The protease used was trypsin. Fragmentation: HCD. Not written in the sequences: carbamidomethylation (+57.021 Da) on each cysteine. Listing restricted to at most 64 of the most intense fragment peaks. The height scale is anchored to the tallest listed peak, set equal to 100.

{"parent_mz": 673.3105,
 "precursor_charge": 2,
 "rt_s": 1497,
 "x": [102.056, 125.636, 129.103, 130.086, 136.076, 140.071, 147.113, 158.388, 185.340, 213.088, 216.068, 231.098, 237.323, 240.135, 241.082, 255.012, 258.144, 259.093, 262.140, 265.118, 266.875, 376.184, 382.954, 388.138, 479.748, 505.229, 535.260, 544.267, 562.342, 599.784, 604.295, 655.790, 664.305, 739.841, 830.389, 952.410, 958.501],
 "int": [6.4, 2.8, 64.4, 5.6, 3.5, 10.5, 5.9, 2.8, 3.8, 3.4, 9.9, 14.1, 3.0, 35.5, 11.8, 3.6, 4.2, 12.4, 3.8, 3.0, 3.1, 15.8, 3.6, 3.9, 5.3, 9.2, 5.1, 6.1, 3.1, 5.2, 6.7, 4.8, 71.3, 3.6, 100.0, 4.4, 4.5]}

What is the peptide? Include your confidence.
EEEKPEVENDK (prob. 99%)

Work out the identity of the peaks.
830.389 [y7] | 664.305 [prec-H2O^2+] | 129.103 [y1-H2O] | 240.135 [internal EK-H2O] | 376.184 [y3] | 231.098 [a2] | 259.093 [b2] | 241.082 [b2-H2O] | 505.229 [y4] | 604.295 [y5] | 102.056 [a1] | 544.267 [y9^2+] | 147.113 [y1] | 130.086 [y1-NH3] | 479.748 [y8^2+] | 599.784 [y10-H2O^2+] | 535.260 [y9-H2O^2+] | 958.501 [y8] | 258.144 [internal EK] | 388.138 [b3] | 262.140 [y2]